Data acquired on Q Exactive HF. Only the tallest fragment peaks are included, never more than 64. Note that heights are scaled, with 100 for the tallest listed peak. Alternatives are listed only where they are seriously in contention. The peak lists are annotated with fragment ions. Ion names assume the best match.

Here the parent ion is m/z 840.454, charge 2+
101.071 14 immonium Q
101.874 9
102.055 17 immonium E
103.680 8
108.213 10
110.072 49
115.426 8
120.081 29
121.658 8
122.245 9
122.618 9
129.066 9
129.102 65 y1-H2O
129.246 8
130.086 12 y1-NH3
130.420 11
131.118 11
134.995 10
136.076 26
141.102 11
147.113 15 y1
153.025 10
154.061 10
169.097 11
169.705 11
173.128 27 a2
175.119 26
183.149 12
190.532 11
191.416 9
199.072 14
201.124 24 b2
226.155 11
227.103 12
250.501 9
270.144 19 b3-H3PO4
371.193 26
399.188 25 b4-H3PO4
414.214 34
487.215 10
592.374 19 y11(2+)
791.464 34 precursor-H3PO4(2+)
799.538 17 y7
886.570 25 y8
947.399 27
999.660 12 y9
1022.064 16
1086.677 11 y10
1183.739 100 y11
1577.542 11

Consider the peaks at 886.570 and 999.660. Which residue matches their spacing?
For a gap of 113.090, the match is leucine or isoleucine (L/I), with residue mass 113.084.

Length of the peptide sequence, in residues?
15 residues in total.

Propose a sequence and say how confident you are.
TVS[Phospho]EPSLSGLLQIKK
Conf.: 90%
Lower-ranked matches: T[Phospho]VSEPSLSGLLQIKK (5%)
The doubt is over which residue is modified.

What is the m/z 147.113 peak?
The m/z 147.113 peak is y1, meaning the last residue (K), charge 1+.

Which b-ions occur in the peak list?
b2.

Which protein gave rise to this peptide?
Methylcytosine dioxygenase TET2 (TET2, Q6N021), residues 97 to 111.